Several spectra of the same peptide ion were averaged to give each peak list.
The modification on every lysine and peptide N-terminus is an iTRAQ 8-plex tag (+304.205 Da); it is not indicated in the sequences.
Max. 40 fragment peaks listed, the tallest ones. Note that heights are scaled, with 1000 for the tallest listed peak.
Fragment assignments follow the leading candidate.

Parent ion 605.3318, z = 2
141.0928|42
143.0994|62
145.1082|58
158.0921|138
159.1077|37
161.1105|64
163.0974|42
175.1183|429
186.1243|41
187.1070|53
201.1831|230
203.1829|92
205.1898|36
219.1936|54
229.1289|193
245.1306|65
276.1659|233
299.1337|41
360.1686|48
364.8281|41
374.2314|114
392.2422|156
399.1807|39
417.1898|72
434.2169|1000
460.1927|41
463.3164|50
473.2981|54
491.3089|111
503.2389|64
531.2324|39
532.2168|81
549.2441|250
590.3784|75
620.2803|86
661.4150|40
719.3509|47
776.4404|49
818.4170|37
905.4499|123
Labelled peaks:
* 175.1183 = y1
* 434.2169 = y4
* 549.2441 = y5
* 620.2803 = y6
* 719.3509 = y7
* 818.4170 = y8
* 392.2422 = b1
* 491.3089 = b2
* 590.3784 = b3
* 661.4150 = b4
* 776.4404 = b5
* 158.0921 = y1-NH3
* 229.1289 = y2-NH3
* 417.1898 = y4-NH3
* 532.2168 = y5-NH3
* 473.2981 = b2-H2O
* 463.3164 = a2
Proposed sequence: SVVAN(+0.98)GMAR (near certain)
Intensity explained: 63%

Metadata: The sample was taken from Arabidopsis thaliana. Which fragmentation method? HCD.